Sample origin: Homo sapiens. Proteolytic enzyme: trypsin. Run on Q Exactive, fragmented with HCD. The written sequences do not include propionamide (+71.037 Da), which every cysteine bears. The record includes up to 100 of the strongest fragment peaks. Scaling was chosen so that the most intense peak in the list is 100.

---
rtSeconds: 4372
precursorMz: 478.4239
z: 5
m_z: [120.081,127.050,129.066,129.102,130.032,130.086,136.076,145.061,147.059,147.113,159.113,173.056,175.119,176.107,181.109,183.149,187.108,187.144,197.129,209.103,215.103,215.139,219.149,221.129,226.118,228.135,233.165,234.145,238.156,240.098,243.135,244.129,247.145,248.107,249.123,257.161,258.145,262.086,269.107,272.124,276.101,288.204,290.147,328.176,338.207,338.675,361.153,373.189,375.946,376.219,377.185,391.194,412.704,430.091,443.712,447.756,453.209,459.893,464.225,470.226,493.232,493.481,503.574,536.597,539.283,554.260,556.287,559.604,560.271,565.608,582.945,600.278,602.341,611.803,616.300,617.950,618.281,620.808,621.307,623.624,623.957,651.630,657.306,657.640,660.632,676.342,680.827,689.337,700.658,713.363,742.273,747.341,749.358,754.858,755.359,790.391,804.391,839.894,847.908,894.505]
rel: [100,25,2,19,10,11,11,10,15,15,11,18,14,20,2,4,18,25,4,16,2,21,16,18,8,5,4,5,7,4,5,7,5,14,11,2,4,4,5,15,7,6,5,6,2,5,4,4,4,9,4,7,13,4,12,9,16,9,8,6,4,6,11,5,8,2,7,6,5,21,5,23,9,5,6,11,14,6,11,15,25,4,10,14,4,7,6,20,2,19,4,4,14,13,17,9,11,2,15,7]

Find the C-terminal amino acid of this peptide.
Lysine, K.

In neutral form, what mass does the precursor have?
First m/z − 1.00728, then × 5: 2387.083 Da.

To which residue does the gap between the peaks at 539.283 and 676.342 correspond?
The gap is 137.059, which matches histidine (H), residue mass 137.059.

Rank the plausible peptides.
GDVFTCSVMHEALHNHYTQK (0.99)

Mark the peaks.
y1 at 147.113, y3 at 376.219, y4 at 539.283, y5 at 676.342, y5²⁺ at 338.675, y5³⁺ at 226.118, y6 at 790.391, y7²⁺ at 464.225, y9²⁺ at 556.287, y10²⁺ at 620.808, y11²⁺ at 689.337, y11³⁺ at 459.893, y12²⁺ at 754.858, y12³⁺ at 503.574, y13²⁺ at 804.391, y13³⁺ at 536.597, y14²⁺ at 847.908, y14³⁺ at 565.608, y15³⁺ at 623.624, y16³⁺ at 657.306, b2 at 173.056, b3 at 272.124, y1-H2O at 129.102, y1-NH3 at 130.086, y2-H2O at 257.161, y2-NH3 at 258.145, y10-H2O²⁺ at 611.803, y11-NH3²⁺ at 680.827, a2 at 145.061, a3 at 244.129, int CSV at 361.153, immonium F at 120.081, immonium Y at 136.076, y15³⁺ M+1 at 623.957, y16³⁺ M+1 at 657.640, y12²⁺ M+1 at 755.359

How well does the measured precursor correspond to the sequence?
Error +1.9 ppm vs. calculated m/z 478.4230.

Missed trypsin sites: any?
No, none.

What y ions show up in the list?
y1, y3, y4, y5, y6, y7, y9, y10, y11, y12, y13, y14, y15 and y16.